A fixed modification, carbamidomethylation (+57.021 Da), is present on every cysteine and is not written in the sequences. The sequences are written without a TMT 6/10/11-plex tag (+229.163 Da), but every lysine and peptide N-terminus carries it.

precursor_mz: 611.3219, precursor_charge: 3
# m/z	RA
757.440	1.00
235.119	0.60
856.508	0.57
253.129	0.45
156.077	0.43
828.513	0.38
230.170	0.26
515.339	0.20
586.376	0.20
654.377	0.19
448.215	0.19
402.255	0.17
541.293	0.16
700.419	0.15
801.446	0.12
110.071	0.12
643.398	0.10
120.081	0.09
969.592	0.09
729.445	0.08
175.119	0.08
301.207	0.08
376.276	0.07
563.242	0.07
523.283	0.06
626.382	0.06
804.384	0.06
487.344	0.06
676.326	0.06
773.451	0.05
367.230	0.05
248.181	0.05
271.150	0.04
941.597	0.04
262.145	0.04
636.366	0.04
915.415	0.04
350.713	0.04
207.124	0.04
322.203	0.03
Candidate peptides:
1. HSSLFVQQLDGSER 0.99
Modified residues: only the fixed ones; Chemical formula: C76[13C]4H127N22[15N]O26; Precursor error: +0.6 ppm; Share of listed intensity explained: 27%; Neutral mass: 1830.944 Da; Stretches of unproven order: V6-Q7, G11-E13
Peaks accounted for: 175.119 is y1, 448.215 is y4, 563.242 is y5, 676.326 is y6, 804.384 is y7, 367.230 is b1, 541.293 is b3, 271.150 is b3(2+), 654.377 is b4, 801.446 is b5, 915.415 is y8-17, 523.283 is b3-18, 262.145 is b3-18(2+), 636.366 is b4-18, 626.382 is a4, 773.451 is a5, 110.071 is immonium H, 120.081 is immonium F, 230.170 is whole tag

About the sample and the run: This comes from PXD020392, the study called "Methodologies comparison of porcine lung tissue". Species sampled: Sus scrofa domesticus. Sample details: material: lung tissue; tmt mix: control and hydrogen sulfide inhalation lung samples; fraction: fraction 4. Cleaved with trypsin. Fragmentation by HCD; spectra measured on Orbitrap Fusion Lumos.